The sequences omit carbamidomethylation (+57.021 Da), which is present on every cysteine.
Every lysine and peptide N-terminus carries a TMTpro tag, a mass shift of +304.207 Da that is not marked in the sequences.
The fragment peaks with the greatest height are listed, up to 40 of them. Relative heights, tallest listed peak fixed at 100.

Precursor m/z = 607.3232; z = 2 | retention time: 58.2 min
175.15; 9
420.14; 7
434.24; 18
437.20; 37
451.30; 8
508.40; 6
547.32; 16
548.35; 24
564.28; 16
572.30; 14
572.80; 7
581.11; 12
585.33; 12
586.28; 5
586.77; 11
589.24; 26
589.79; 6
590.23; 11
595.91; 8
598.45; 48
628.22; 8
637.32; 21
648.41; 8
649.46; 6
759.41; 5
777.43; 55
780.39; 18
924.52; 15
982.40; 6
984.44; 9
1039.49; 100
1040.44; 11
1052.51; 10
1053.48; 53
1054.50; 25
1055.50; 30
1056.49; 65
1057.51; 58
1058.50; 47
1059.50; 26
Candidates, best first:
1. ELTEFDR, probability 0.99
Modifications: only the fixed ones | Elemental formula: C47[13C]7H85N11[15N]2O18 | Calculated monoisotopic mass: 1212.6311 Da | Mass error: +0.6 ppm | Backbone bonds with an ion: 6 of 6 | Protein's organism: Streptomyces formicae | Precursor neutral mass: 1212.632 Da
Fragment ions:
m/z 1039.49: b6
m/z 777.43: b4
m/z 598.45: precursor-H2O++
m/z 437.20: y3
m/z 780.39: y6
m/z 434.24: b1
m/z 547.32: b2
m/z 924.52: b5
m/z 1040.44: b6 iso1
m/z 175.15: y1
m/z 648.41: b3
m/z 420.14: y3-NH3
m/z 759.41: b4-H2O

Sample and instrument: The origin of the sample is Streptomyces formicae. Experimental condition: material: whole-cell biomass; medium: SFM agar; time: 5 days growth. The digest was prepared with trypsin. Which instrument and fragmentation? Orbitrap Eclipse and CID. Low-resolution MS/MS; allow 0.5 m/z on fragment masses.